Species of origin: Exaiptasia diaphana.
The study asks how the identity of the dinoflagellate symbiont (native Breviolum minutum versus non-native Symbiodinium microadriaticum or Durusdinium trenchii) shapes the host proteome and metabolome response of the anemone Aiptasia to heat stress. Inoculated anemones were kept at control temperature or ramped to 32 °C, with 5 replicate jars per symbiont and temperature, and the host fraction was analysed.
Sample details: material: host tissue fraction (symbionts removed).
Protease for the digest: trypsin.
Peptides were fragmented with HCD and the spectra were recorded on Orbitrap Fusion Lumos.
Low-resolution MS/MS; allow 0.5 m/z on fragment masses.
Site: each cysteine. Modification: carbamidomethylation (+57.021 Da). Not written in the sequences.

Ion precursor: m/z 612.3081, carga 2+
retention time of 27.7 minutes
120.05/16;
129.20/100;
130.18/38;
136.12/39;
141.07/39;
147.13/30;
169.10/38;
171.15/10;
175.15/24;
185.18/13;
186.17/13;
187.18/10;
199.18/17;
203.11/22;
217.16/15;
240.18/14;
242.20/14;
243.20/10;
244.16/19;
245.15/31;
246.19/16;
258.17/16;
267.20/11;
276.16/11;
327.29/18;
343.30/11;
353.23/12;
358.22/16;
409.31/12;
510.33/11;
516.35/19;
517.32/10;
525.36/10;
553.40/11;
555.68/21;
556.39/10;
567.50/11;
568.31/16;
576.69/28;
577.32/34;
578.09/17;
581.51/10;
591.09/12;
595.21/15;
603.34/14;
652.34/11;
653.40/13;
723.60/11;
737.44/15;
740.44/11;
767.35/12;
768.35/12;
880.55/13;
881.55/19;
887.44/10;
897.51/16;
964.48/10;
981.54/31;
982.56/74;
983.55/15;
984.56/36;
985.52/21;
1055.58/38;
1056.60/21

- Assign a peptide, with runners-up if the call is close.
  APASCINTYVK
ID confidence: secure

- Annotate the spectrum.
  y1-H2O (129.20), imm(Y) (136.12), a2 (141.07), y1 (147.13), b2 (169.10), b3 (240.18), y2 (246.19), b4 (327.29), y3 (409.31), y4 (510.33), prec-H2O²⁺ (603.34), y6 (737.44), y7 (897.51), y8 (984.56), y8 isotope (985.52), y9 (1055.58), y9 isotope (1056.60)

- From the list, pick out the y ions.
  y1, y2, y3, y4, y6, y7, y8 and y9.

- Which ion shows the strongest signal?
  The peak at m/z 129.20 is y1-H2O: the last residue (K), charge 1+ after loss of water.

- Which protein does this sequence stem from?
  Diacylglycerol kinase (A0A913XD57), residues 439 to 449.